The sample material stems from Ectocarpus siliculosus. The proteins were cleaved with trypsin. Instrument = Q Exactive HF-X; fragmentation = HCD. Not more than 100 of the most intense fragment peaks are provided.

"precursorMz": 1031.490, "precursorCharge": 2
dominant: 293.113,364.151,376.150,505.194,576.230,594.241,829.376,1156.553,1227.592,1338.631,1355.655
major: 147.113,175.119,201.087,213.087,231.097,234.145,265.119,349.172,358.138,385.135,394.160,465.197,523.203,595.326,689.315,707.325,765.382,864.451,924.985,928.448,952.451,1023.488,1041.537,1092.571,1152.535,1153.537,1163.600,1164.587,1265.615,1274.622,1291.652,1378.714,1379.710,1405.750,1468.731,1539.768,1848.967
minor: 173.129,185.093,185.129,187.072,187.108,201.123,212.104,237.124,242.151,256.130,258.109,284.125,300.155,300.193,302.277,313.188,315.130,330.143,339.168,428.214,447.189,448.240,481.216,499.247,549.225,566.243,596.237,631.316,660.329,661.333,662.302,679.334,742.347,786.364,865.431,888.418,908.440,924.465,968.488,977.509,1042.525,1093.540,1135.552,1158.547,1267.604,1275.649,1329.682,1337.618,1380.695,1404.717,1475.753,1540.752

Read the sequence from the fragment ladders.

The precursor at m/z 1031.490, charge 2+, has a neutral mass of 2060.965 Da.

y fragments, read from the C-terminus, starting with one water and one proton (19.018):
y1 147.113: +128.095 = K
y2 234.145: +87.032 = S
y3 349.172: +115.027 = D
y4 448.240: +99.068 = V
y6 742.347: +294.107 = a gap that may be F + M(+15.99), or M + Y (this step gives no order)
y7 829.376: +87.029 = S
y8 928.448: +99.072 = V
y9 1041.537: +113.089 = L/I
y10 1156.553: +115.016 = D
y11 1227.592: +71.039 = A
y12 1355.655: +128.063 = Q
y13 1468.731: +113.076 = L/I
y14 1539.768: +71.037 = A
Final y -> MH+: 522.20 = an open gap

In the b series, reading runs from the N-terminus and begins at a proton (1.007):
b2 231.097: +230.090 = a gap that may be E + T, or M + V (this step gives no order)
b3 394.160: +163.063 = Y
b4 523.203: +129.043 = E
b5 594.241: +71.038 = A
b6 707.325: +113.084 = L/I

So far the sequence reads [230.090 Da]YEALQADLVS[294.107 Da]VDSK, with masses in place of the unread parts. I and L are not distinguished.

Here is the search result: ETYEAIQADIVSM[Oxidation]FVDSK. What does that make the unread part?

230.090 = ET (calculated 230.090)
294.107 = M[Oxidation]F (calculated 294.104)
The whole peptide comes to 2060.961 Da, against 2060.965 measured.

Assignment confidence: almost certain
Identified fragments: 147.113: y1, 234.145: y2, 349.172: y3, 448.240: y4, 742.347: y6, 829.376: y7, 928.448: y8, 1041.537: y9, 1156.553: y10, 1227.592: y11, 1355.655: y12, 1468.731: y13, 1539.768: y14, 231.097: b2, 394.160: b3, 523.203: b4, 594.241: b5, 707.325: b6, 765.382: y7-CH4SO, 864.451: y8-CH4SO, 1163.600: y11-CH4SO, 1291.652: y12-CH4SO, 1338.631: y12-NH3, 213.087: b2-H2O, 376.150: b3-H2O, 505.194: b4-H2O, 576.230: b5-H2O, 689.315: b6-H2O, 888.418: b8-H2O, 566.243: a5, 679.334: a6, 185.129: AI internal, 187.108: VS internal, 201.087: EA internal, 237.124: TY-CO internal, 242.151: IQ internal, 265.119: TY internal, 293.113: YE internal, 300.155: ADI internal, 300.193: IVS internal, 313.188: AIQ internal, 315.130: QAD internal, 364.151: YEA internal, 428.214: IQAD internal, 465.197: TYEA internal
Apparently also in the isolation window: EGESIQAALDAASPGTTILIEAGTYHEAFK, 3+, precursor 1030.85. Ions: 187.072: b2, 631.316: y5, 786.364: b8, 952.451: y8, 1023.488: y9, 1152.535: y10, 1265.615: y11